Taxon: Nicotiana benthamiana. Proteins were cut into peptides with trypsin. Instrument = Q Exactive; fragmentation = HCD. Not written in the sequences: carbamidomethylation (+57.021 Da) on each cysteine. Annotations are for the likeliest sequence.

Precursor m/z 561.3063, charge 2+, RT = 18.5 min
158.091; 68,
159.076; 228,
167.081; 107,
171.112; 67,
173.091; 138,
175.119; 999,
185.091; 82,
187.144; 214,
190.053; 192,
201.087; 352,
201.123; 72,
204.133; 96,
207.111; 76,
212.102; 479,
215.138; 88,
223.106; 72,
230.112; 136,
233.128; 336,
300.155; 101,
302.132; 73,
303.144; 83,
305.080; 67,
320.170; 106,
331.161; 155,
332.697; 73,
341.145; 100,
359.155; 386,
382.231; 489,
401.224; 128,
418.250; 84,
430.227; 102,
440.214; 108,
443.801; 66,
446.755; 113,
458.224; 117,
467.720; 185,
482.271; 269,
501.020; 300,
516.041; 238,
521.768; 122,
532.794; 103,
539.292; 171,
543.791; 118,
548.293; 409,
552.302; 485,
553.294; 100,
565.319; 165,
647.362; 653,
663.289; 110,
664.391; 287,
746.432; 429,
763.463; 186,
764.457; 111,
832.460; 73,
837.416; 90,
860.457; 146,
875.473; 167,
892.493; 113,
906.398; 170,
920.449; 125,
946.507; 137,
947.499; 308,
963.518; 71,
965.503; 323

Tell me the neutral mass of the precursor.
Take the m/z, subtract 1.00728, multiply what remains by 2, and you get 1120.598 Da.

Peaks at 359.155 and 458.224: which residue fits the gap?
The gap comes to 99.069. The residue that fits is valine (V), residue mass 99.068.

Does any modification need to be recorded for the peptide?
No modifications to list.

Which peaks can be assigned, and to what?
y(1)-NH3 158.091
b(2) 159.076
internal TA 173.091
y(1) 175.119
internal AE 201.087
b(3)-H2O 212.102
b(3) 230.112
internal AEV 300.155
internal TAE 302.132
a(4) 331.161
y(5)++ 332.697
b(4)-H2O 341.145
b(4) 359.155
y(6)++ 382.231
y(3)-NH3 401.224
y(3) 418.250
a(5) 430.227
b(5)-H2O 440.214
y(7)++ 446.755
b(5) 458.224
y(8)++ 482.271
y(9)++ 532.794
y(4)-NH3 548.293
parent-H2O++ 552.302
y(4) 565.319
y(5)-NH3 647.362
y(5) 664.391
y(6)-NH3 746.432
y(6) 763.463
y(7)-NH3 875.473
y(7) 892.493
y(8)-NH3 946.507
b(9) 947.499

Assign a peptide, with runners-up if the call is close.
GTAEVVFSRR - 99%